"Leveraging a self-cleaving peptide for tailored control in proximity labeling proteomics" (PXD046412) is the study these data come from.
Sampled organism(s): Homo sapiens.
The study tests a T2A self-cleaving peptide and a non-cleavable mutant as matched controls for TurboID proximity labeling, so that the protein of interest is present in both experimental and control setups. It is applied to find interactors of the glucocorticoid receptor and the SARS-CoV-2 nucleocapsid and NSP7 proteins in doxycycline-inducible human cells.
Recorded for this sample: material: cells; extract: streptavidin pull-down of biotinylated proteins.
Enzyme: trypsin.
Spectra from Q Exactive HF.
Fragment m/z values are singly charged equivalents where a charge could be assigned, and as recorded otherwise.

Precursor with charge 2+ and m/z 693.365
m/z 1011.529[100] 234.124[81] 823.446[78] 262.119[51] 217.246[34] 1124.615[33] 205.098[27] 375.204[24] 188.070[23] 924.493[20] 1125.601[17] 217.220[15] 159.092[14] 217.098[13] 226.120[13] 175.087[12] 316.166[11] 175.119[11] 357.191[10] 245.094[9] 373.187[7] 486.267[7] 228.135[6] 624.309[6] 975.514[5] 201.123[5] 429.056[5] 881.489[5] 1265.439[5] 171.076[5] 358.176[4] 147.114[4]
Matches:
* NFLSTPQFLYR | 0.99
PTMs: none | Matched intensity: 67% | Backbone bonds with an ion: 5 of 10 | Protein: Derlin-1 (DERL1, Q9BUN8) | Protein's organism: Homo sapiens | Measured neutral mass: 1384.715 Da | Residues the ladder does not order: N1-F2, P6-Y10
Assignments: 175.12 y1, 823.45 y6, 924.49 y7, 1011.53 y8, 1124.62 y9, 262.12 b2, 375.20 b3, 245.09 b2-NH3, 357.19 b3-H2O, 358.18 b3-NH3, 234.12 a2, 201.12 int(LS), 226.12 int(PQ), 373.19 int(PQF)